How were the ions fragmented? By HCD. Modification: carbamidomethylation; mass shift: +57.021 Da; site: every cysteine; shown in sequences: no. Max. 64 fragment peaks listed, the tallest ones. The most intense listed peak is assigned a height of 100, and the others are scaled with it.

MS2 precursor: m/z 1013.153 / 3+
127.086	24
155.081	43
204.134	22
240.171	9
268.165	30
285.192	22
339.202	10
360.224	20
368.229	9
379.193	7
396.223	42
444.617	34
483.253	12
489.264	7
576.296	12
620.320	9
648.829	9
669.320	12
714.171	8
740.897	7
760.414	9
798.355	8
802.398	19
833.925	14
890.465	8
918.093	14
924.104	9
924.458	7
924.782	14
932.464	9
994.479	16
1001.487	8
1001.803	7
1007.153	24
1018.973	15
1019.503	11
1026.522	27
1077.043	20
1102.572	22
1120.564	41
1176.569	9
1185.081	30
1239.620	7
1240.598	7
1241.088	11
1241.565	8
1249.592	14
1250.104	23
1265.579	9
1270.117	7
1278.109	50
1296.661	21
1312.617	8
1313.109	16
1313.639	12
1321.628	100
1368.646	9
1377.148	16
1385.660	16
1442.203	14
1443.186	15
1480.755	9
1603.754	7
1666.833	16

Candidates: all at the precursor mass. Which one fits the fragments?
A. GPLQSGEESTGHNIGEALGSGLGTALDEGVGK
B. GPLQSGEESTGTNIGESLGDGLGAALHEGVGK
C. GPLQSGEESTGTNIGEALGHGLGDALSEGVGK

C, sequence GPLQSGEESTGTNIGEALGHGLGDALSEGVGK. Matched fragment ions of the b and y series: 18 for A, 23 for B and 31 for C.

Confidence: 99%
Peak identities:
204.134  y2 +GK
360.224  y4 +GV
489.264  y5 +E
576.296  y6 +S
760.414  y8 +AL
932.464  y10 +GD
1102.572  y12 +GL
1239.620  y13 +H
620.320  y13²⁺
1296.661  y14 +G
648.829  y14²⁺
1480.755  y16 +AL
740.897  y16²⁺
1666.833  y18 +GE
833.925  y18²⁺
890.465  y19²⁺ +I
1026.522  y22²⁺ +GTN
1077.043  y23²⁺ +T
1120.564  y24²⁺ +S
1185.081  y25²⁺ +E
1249.592  y26²⁺ +E
1278.109  y27²⁺ +G
1321.628  y28²⁺ +S
1385.660  y29²⁺ +Q
924.104  y29³⁺
1442.203  y30²⁺ +L
155.081  b2 +GP
268.165  b3 +L
396.223  b4 +Q
483.253  b5 +S
669.320  b7 +GE
798.355  b8 +E
285.192  y3-H2O
1176.569  y25-NH3²⁺
1240.598  y26-H2O²⁺
1241.088  y26-NH3²⁺
1312.617  y28-H2O²⁺
1313.109  y28-NH3²⁺
1377.148  y29-NH3²⁺
379.193  b4-NH3
127.086  a2
240.171  a3
368.229  a4
1007.153  precursor-H2O³⁺
339.202  int PLQ
1250.104  y26²⁺ M+1